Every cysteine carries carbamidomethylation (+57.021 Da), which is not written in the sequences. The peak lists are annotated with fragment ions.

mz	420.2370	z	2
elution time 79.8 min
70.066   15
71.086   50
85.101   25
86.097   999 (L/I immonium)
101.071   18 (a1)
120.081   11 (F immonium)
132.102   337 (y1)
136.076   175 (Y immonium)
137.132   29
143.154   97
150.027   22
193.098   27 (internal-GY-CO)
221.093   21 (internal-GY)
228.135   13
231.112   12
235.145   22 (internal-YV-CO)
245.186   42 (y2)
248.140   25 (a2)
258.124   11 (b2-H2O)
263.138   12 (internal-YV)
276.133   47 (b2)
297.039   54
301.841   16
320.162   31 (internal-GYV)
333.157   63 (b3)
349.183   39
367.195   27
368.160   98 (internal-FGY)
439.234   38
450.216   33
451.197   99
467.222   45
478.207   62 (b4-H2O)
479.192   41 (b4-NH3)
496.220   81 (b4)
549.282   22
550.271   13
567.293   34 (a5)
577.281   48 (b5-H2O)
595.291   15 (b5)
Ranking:
  QFGYVIL, probability 95%
PTMs: none
Chemical formula: C42H62N8O10
Calculated monoisotopic mass: 838.4589 Da
Precursor mass error: +0.7 ppm
Matched intensity: 77%
Bond coverage: 5 of 6
Protein match: 40S ribosomal protein S22 (SMACR_02193, A0A8S8ZTY7)
Location: 98-104
Neutral mass: 838.459 Da
Stretches of unproven order: Q1-F2

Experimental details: Sample from Sordaria macrospora. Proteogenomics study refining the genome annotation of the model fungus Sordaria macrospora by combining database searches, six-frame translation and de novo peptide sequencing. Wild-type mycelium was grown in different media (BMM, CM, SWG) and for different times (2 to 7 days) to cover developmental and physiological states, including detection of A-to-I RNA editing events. Sample details: strain: R19027 (wild type); genotype: wild type; genome: PRJNA391581; material: mycelium; time: 7 days; medium: BMM liquid medium; method: trypsin digestion, pH 8. The proteins underwent trypsin digestion.